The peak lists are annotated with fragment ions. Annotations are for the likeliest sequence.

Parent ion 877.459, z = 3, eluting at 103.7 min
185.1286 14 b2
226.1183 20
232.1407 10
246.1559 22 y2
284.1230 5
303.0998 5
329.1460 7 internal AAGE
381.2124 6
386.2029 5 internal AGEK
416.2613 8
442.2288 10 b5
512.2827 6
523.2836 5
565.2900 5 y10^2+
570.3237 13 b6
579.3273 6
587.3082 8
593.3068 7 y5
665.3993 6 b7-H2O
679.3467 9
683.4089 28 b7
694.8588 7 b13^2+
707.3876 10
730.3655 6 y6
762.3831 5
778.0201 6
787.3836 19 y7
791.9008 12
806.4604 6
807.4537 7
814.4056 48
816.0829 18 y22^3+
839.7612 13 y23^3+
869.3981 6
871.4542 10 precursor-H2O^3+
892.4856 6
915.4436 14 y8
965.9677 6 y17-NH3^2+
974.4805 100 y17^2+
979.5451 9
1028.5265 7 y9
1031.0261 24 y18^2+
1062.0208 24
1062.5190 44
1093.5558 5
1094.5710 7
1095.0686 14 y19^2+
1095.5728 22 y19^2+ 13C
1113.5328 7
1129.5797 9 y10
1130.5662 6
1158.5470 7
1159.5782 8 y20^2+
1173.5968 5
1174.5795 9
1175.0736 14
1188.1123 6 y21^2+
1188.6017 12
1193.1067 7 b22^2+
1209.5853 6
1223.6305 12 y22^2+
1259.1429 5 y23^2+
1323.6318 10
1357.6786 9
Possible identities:
1. IAAGEKIPLSQEEITLQGHAFEAR with a sodium ion in place of a proton (+21.982 Da) (unlocalised) - 90%
From protein: Methylcrotonoyl-CoA carboxylase subunit alpha, mitochondrial (MCCC1, Q96RQ3)
Protein's organism: Homo sapiens
Neutral mass: 2629.355 Da

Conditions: The study covers Homo sapiens and Mus musculus. Protease for the digest: trypsin. Data acquired on Q Exactive.